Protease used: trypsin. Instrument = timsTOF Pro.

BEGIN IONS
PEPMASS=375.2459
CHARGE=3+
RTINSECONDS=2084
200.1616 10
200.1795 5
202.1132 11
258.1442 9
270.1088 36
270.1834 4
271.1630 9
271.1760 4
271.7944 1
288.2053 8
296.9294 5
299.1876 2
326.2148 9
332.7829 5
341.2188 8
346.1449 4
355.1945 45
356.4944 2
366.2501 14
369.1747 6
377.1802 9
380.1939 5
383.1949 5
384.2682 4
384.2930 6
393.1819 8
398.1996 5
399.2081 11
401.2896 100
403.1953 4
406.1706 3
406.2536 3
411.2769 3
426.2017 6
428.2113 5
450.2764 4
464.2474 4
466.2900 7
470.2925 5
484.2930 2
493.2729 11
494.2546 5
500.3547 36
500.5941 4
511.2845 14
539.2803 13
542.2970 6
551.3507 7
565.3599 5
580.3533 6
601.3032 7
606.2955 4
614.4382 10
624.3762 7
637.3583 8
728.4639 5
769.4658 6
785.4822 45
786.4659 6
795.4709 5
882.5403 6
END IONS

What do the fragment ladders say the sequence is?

The uncharged mass of the precursor at m/z 375.2459 (3+) is 1122.716 Da.

Series: y; read from: C-terminus; start: water plus a proton (19.018):
y2 288.2053: +269.1875 = a gap that fits L/I + R (order open)
y3 401.2896: +113.0843 = L/I
y4 500.3547: +99.0651 = V
y6 728.4639: +228.1092 = a gap that fits D + L/I, or E + V, or M + P (order open)
y7 785.4822: +57.0183 = G
y8 882.5403: +97.0581 = P
From the final y ion to the whole peptide (MH+): 241.18 = a gap that fits K + L/I (order open)

Take a proton (1.007) as the start and read the b series from the N-terminus:
b(n) 511.2845: +510.2772 = a stretch of undetermined residues
b(n) 624.3762: +113.0917 = L/I

b 511.2845 plus y 728.4639 differs from the neutral mass plus two protons by 115.02 = D

What the steps support is [241.18 Da]PGDLVL[269.1875 Da]; they leave the rest open. L stands for leucine or isoleucine, which have the same mass.

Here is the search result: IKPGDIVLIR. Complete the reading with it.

241.18: IK, 241.179 by calculation
269.1875: IR, 269.185 by calculation
Whole peptide: calculated 1122.712 Da, measured 1122.716.

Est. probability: 0.99
Interpreted peaks:
401.2896	y3+
785.4822	y7+
500.3547	y4+
270.1088	int PGD
511.2845	b5+
493.2729	b5-H2O+
288.2053	y2+
624.3762	b6+
882.5403	y8+
728.4639	y6+
383.1949	int PGDI
494.2546	b5-NH3+
384.2682	y3-NH3+
271.1760	y2-NH3+